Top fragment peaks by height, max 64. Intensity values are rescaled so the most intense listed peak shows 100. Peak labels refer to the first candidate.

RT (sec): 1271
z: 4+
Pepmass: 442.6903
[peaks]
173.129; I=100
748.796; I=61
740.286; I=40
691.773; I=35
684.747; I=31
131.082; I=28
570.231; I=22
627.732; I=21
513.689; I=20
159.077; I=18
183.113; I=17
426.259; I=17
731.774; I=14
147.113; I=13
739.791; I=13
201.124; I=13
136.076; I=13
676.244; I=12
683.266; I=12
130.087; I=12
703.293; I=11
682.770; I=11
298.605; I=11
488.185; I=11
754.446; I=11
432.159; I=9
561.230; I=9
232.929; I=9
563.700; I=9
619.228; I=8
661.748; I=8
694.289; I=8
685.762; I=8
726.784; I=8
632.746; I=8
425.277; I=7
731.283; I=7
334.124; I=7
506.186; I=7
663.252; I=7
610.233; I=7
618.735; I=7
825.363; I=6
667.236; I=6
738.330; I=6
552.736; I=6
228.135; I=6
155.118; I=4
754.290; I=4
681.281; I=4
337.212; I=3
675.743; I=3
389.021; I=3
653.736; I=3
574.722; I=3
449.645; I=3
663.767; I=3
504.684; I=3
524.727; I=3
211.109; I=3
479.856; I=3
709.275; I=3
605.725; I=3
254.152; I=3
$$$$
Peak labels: 147.113 = y1 +K | 738.330 = y6 | 825.363 = y7 +S | 691.773 = y12++ | 748.796 = y13++ +N | 159.077 = b2 +AS | 667.236 = b7 | 130.087 = y1-NH3 | 618.735 = y10-H2O++ | 619.228 = y10-NH3++ | 682.770 = y12-H2O++ | 683.266 = y12-NH3++ | 739.791 = y13-H2O++ | 740.286 = y13-NH3++ | 254.152 = b3-H2O | 131.082 = a2 | 173.129 = internal SL-CO | 183.113 = internal SL-H2O | 201.124 = internal SL | 228.135 = internal LN | 136.076 = imm(Y)
Best candidate: ASLNGADIYSGC[Carbamidomethyl]C[Carbamidomethyl]TLK with a calcium ion in place of two protons (+37.947 Da) (unlocalised) (prob. 0.90)
Observed mass: 1766.732 Da

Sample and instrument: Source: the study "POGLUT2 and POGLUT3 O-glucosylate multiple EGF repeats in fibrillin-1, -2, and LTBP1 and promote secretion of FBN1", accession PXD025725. The biological source of the sample is Homo sapiens. Sample conditions: strain: HEK293T; material: recombinant protein purified from conditioned medium; genotype: wild type; protein: FBN2 N-terminal fragment. The peptides result from digestion with trypsin. Run on Q Exactive, fragmented with HCD.